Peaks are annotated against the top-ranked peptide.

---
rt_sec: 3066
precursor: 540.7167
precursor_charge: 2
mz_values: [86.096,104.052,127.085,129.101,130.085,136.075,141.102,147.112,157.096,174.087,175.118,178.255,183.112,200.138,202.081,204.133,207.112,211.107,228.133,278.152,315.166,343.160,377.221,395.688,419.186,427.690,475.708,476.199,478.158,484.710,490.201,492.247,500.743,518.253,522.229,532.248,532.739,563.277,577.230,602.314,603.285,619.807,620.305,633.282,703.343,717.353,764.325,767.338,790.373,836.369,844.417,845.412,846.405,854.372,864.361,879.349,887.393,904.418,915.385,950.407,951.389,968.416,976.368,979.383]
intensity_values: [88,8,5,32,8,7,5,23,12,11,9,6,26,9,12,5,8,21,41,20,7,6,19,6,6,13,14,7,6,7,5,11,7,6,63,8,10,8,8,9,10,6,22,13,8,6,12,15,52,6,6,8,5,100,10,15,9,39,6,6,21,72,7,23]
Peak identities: y1 (175.118) | y3 (419.186) | y4 (518.253) | y5 (633.282) | y6 (764.325) | y7 (879.349) | b2 (202.081) | a2 (174.087) | imm M (104.052)
Best match: NSDMDVEDR
Estimated confidence: good
Elemental formula: C40H65N13O20S
Monoisotopic mass: 1079.4190 Da
Intensity explained: 9%
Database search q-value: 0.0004
Observed mass: 1079.419 Da
Another precursor seems to contribute: INSM[+15.9949]QDVMK, 2+, precursor 541.25. Ions: y1 (147.112) | b2 (228.133) | y2 (278.152) | b3 (315.166) | y3 (377.221) | y4 (492.247) | y5 (620.305) | y6 (767.338) | y7 (854.372) | y8 (968.416)

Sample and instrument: Sample details: organism: Saccharomyces cerevisiae. Proteolytic enzyme: trypsin. Dissociation method: HCD.